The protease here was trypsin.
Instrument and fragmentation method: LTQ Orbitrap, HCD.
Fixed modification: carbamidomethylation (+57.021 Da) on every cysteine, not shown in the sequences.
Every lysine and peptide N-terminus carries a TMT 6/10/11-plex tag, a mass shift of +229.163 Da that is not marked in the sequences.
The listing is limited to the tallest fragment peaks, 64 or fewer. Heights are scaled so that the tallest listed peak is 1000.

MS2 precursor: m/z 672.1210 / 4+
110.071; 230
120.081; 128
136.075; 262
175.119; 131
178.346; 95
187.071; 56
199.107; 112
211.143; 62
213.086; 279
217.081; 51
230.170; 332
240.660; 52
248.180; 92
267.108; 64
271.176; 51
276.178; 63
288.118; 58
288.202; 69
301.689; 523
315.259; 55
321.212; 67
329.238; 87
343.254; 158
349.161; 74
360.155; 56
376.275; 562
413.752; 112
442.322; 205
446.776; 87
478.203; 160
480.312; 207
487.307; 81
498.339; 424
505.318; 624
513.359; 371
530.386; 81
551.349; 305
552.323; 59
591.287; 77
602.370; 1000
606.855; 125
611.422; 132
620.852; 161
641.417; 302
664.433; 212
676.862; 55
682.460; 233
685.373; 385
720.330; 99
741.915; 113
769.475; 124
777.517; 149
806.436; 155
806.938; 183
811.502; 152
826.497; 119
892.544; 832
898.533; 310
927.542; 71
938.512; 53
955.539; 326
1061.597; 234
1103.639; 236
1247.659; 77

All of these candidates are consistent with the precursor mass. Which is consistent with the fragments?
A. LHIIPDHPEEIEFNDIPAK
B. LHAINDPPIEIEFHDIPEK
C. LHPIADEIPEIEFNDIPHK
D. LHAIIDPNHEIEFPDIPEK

Pick D, LHAIIDPNHEIEFPDIPEK.

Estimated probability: 0.99
Fragment assignments:
- y3, 602.370
- b6, 892.544
- y2, 505.318
- y1, 376.275
- y3++, 301.689
- b10++, 685.373
- whole tag, 230.170
- b3, 551.349
- internal-DP, 213.086
- b8, 1103.639
- imm H, 110.071
- b4, 664.433
- b2, 480.312
- b12++ M+1, 806.938
- b9++, 620.852
- internal-PNHE, 478.203
- b1, 343.254
- b12++, 806.436
- b5, 777.517
- imm F, 120.081
- b11++, 741.915
- internal-PNHEIE, 720.330
- b6++, 446.776
- y2-H2O, 487.307
- internal-PNHEI, 591.287
- internal-PNH, 349.161
- internal-HE, 267.108
- b3++, 276.178
- internal-IP, 211.143
- b8++, 552.323
- internal-FPD, 360.155
- b10-NH3++, 676.862
- a1, 315.259
- b2++, 240.660